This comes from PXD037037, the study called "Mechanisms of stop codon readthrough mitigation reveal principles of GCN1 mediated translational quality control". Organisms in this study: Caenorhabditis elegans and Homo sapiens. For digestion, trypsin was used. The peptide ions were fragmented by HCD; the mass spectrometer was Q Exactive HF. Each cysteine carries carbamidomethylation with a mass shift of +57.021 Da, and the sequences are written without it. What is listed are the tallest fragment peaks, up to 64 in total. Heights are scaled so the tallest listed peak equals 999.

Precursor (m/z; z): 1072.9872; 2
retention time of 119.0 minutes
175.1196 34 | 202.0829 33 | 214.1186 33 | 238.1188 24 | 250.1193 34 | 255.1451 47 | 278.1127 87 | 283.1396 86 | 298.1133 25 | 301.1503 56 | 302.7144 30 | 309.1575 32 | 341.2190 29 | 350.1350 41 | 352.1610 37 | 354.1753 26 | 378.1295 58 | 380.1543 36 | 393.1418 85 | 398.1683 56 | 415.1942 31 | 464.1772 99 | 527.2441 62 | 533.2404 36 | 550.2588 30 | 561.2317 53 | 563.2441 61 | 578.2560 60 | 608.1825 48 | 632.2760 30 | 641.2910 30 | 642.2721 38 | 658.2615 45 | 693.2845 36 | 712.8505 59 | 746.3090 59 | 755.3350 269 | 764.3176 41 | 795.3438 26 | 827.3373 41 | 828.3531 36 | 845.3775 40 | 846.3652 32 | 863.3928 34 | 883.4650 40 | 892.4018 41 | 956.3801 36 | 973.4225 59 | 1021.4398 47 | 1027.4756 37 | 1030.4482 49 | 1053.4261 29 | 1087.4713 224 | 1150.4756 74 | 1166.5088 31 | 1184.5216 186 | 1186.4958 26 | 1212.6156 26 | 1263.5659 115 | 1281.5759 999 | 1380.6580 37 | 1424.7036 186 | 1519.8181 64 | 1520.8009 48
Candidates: {"GGSVNYDAVPPGGPSFDHEEL via the M+1 peak": 0.90}
PTMs: none | Chemical formula: C94H134N24O34 | Observed mass: 2143.960 Da (M+1 peak) | Residues the ladder does not order: G1-S3, P14-F16, H18-L21
Ion assignments:
- 202.0829: b3
- 214.1186: internal VN
- 250.1193: internal NY-28
- 278.1127: internal NY
- 283.1396: b4-18
- 301.1503: b4
- 309.1575: internal PPGG
- 350.1350: internal YDA
- 393.1418: internal NYD
- 398.1683: b5-17
- 415.1942: b5
- 464.1772: internal NYDA
- 527.2441: y4
- 550.2588: a6
- 561.2317: b6-17
- 578.2560: b6
- 641.2910: y12^2+
- 642.2721: y5
- 693.2845: b7
- 746.3090: b8-18
- 764.3176: b8
- 845.3775: b9-18
- 846.3652: b9-17
- 863.3928: b9
- 973.4225: y8
- 1030.4482: y9
- 1087.4713: y10
- 1166.5088: y11-18
- 1184.5216: y11
- 1263.5659: y12-18
- 1281.5759: y12
- 1380.6580: y13